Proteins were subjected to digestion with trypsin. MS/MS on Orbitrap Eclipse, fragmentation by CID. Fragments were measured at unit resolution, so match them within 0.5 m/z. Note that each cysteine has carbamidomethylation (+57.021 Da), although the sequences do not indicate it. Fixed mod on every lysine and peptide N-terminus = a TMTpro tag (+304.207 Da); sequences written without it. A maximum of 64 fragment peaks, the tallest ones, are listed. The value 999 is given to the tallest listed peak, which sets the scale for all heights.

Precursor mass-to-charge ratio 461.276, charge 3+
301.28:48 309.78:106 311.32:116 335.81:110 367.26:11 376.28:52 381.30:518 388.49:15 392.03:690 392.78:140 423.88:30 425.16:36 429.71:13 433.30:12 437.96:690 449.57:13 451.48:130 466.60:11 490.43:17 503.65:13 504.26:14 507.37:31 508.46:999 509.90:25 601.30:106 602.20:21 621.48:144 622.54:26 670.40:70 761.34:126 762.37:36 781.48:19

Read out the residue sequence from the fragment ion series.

The precursor has m/z 461.276 and charge 3+, which gives a neutral mass of 1380.806 Da.

From the C-terminus, the y series, with water plus one proton (19.018) as its origin:
y1 451.48: +432.46 = K(+304.21)
y2 508.46: +56.98 = G
y3 621.48: +113.02 = L/I
y4 781.48: +160.00 = C(+57.02)
Going from the last y ion to the whole peptide (MH+): 600.33 = residues left unassigned

Start at 1.007 (a proton) and follow the b series from the N-terminus:
b1 376.28: +375.27 = A with the terminal +304.21
b3 601.30: +225.02 = a gap that may be P + Q (this step gives no order)
b4 761.34: +160.04 = C(+57.02)
From the final b ion to the whole peptide (MH+ minus water): 602.46 = residues left unassigned

So far the sequence reads A<gap 225.02>CLGK, with masses in place of the unread parts. Leu and Ile weigh the same, so both are written L.

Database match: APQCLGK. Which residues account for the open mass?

225.02: PQ, 225.111 by calculation
Total: 1380.804 Da calculated, 1380.806 Da from the precursor.

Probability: 99%
Ions assigned:
y3 2+ 311.32
b1 376.28
b4 2+ 381.30
b5 2+ 437.96
y1 451.48
y2 508.46
b3 601.30
b3 isotope 602.20
y3 621.48
y3 isotope 622.54
b4 761.34
b4 isotope 762.37
y4 781.48